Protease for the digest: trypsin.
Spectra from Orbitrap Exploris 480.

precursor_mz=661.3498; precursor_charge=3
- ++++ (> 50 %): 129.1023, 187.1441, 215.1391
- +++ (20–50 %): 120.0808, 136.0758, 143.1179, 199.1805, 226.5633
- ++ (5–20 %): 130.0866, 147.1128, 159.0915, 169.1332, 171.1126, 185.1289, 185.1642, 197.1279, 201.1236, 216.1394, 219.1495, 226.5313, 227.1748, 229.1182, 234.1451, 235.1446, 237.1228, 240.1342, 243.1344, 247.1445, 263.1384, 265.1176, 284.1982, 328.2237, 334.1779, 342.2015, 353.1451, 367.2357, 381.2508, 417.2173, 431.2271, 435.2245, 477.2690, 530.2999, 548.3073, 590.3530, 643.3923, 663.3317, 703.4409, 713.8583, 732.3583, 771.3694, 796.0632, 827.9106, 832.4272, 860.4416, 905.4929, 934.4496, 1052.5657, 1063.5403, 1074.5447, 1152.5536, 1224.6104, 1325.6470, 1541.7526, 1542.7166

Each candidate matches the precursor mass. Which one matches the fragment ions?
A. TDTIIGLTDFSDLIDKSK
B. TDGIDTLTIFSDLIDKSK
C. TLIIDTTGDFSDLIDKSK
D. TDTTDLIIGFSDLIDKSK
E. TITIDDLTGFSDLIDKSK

The peptide is TLIIDTTGDFSDLIDKSK (C).

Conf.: 0.99
Assigned peaks:
y_1 +K	147.11
y_2 +S	234.15
y_4 +DK	477.27
y_5 +I	590.35
y_6 +L	703.44
y_8 +SD	905.49
y_9 +F	1052.57
y_11 +GD	1224.61
y_12 +T	1325.65
y_12^2	663.33
y_13^2 +T	713.86
y_14 +D	1541.75
y_14^2	771.37
y_15^2 +I	827.91
b_2 +TL	215.14
b_3 +I	328.22
y_1-H2O	129.10
y_1-NH3	130.09
b_2-H2O	197.13
a_2	187.14
int. LI-CO	199.18
int. ID-CO	201.12
int. LI	227.17
int. ID	229.12
int. IID	342.20
imm F	120.08